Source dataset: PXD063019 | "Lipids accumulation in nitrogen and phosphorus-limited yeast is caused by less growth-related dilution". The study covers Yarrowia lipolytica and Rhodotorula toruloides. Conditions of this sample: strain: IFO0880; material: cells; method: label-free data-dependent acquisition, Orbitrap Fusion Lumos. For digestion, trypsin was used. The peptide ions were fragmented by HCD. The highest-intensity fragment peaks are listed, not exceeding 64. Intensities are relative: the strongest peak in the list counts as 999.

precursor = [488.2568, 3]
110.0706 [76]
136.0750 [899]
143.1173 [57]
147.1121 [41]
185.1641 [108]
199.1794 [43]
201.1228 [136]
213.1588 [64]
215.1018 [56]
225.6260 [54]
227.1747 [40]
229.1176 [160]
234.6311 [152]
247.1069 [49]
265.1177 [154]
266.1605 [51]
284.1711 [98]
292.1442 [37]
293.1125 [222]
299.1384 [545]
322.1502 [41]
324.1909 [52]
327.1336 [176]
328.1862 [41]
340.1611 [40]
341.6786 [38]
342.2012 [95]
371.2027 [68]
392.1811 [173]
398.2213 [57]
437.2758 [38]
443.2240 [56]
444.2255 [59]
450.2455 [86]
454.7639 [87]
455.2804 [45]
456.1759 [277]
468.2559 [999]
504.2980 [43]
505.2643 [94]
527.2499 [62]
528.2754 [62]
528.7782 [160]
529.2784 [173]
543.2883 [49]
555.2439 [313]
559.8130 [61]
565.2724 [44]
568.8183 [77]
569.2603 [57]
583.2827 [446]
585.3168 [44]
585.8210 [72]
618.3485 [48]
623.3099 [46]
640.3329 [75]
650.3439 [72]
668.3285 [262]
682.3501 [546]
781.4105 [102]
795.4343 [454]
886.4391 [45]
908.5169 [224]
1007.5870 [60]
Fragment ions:
y4: 468.2559
imm(Y): 136.0750
y6: 682.3501
a2: 299.1384
y7: 795.4343
y5: 583.2827
b4: 555.2439
b3: 456.1759
b5: 668.3285
y8: 908.5169
internal-YE: 293.1125
b2: 327.1336
internal-YEV: 392.1811
internal-EV: 229.1176
internal-YE-CO: 265.1177
y4^2: 234.6311
internal-EV-CO: 201.1228
internal-VI-CO: 185.1641
b6: 781.4105
y2: 284.1711
internal-EVI: 342.2012
internal-YEVI: 505.2643
y8^2: 454.7639
y4-H2O: 450.2455
y10^2: 568.8183
imm(H): 110.0706
a5: 640.3329
y11^2: 650.3439
y3: 371.2027
internal-VI: 213.1588
a4: 527.2499
y10-H2O^2: 559.8130
y9: 1007.5870
y7^2: 398.2213
internal-VD: 215.1018
y4-H2O^2: 225.6260
internal-EVI-H2O: 324.1909
y2-H2O: 266.1605
y5-H2O: 565.2724
internal-IL-CO: 199.1794
y9^2: 504.2980
internal-LVD: 328.1862
y1: 147.1121
internal-PSH: 322.1502
internal-IL: 227.1747
y6^2: 341.6786
y5^2: 292.1442
Peptide: YYEVILVDPSHK 99%
Mods: none; Chemical formula: C69H103N15O20; Calculated mass: 1461.7504 Da; Precursor mass error: -1.2 ppm; Cleavages seen: 11 of 11; Neutral mass: 1461.749 Da; Order taken from the database: none